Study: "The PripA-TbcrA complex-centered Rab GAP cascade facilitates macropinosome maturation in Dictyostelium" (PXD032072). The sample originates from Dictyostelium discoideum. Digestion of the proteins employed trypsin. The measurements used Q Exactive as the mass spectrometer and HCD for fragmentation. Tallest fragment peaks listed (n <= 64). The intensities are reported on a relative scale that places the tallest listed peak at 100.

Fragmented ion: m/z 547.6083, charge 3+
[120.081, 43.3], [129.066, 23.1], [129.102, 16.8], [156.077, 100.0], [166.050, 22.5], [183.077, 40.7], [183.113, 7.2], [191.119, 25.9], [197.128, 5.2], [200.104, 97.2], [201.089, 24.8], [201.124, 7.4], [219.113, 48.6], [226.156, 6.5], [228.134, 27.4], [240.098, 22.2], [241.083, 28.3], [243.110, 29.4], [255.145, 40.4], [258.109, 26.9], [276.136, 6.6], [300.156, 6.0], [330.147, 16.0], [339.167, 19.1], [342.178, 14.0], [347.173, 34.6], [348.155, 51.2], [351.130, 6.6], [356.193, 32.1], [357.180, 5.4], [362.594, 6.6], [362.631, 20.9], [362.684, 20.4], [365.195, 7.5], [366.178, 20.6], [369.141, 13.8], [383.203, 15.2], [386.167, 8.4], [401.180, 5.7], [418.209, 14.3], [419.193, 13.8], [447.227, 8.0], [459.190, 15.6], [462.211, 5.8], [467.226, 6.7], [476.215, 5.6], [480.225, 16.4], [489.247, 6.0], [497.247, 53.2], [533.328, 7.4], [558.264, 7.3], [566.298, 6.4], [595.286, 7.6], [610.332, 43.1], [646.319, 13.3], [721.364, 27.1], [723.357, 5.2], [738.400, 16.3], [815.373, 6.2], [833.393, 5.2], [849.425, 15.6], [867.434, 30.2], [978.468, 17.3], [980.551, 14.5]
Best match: AQFAEVQEQLNQVH, 99%
Molecular formula: C71H109N21O24 | Explained intensity: 77% | Cleavages seen: 10 of 13 | Source protein: PH domain-containing protein DDB_G0275795 (DDB_G0275795, Q1ZXL0) | Organism: Dictyostelium discoideum | Termini: one end was not made by the enzyme | Order not shown by the fragments: A1-Q2, E5-V6, E8-Q9
Ions assigned:
  120.081 immonium F
  156.077 y1
  183.077 b2-NH3
  191.119 FA-CO internal
  200.104 b2
  201.089 AE internal
  219.113 FA internal
  228.134 VQ internal
  240.098 QE-H2O internal
  243.110 NQ internal
  255.145 y2
  258.109 QE internal
  276.136 QF internal
  300.156 AEV internal
  330.147 b3-NH3
  339.167 EVQ-H2O internal
  342.178 NQV internal
  347.173 b3
  348.155 FAE internal
  356.193 QLN internal
  357.180 EVQ internal
  365.195 y3-H2O
  366.178 y3-NH3
  383.203 y3
  386.167 QEQ internal
  401.180 b4-NH3
  418.209 b4
  447.227 FAEV internal
  476.215 QFAE internal
  480.225 y4-NH3
  489.247 y8-H2O(2+)
  497.247 y4
  610.332 y5
  646.319 b6
  721.364 y12(2+)
  849.425 y7-H2O
  867.434 y7
  978.468 y8-NH3